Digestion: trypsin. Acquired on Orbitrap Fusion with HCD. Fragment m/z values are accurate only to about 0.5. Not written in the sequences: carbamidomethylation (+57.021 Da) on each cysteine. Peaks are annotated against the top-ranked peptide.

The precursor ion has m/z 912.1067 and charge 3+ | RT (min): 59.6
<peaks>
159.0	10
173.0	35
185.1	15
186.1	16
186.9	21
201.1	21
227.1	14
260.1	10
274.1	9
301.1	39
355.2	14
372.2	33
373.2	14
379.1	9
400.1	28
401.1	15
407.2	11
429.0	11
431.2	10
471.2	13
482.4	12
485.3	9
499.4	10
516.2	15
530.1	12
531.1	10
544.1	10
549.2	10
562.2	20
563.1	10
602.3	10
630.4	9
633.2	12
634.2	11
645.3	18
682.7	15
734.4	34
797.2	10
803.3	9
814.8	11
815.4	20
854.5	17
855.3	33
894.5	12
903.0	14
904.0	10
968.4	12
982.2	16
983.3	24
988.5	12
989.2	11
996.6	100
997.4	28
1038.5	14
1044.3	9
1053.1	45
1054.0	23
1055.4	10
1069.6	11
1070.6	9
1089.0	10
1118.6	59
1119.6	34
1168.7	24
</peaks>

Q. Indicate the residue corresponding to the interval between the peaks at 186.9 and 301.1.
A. Between the peaks lies a gap of 114.2, matching asparagine (N), for which the residue mass is 114.0.

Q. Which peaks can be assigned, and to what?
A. a2 = 159.0; y1 = 185.1; b2 = 186.9; b3 = 301.1; b7^2+ or a4 = 372.2; b4 = 400.1; y4 = 516.2; y5 = 645.3; y7 = 855.3; y16^2+ = 968.4; y8 = 983.3; y17^2+ = 996.6; y18^2+ = 1053.1; y19^2+ = 1118.6

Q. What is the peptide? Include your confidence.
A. GENVVMLGEVDIDK[+8.0142]EDQPLEAMER[+10.0083]
ID confidence: near certain
Next best: n/a

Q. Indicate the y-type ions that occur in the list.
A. y1, y4, y5, y7, y8, y16, y17, y18 and y19.

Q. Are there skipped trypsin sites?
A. The peptide contains none.

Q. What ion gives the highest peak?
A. At m/z 996.6: y17^2+, corresponding to the last 17 residues (GEVDIDKEDQPLEAMER), charge 2+.

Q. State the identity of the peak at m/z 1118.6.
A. The signal at m/z 1118.6 is annotated y19^2+: the last 19 residues (MLGEVDIDKEDQPLEAMER), charge 2+.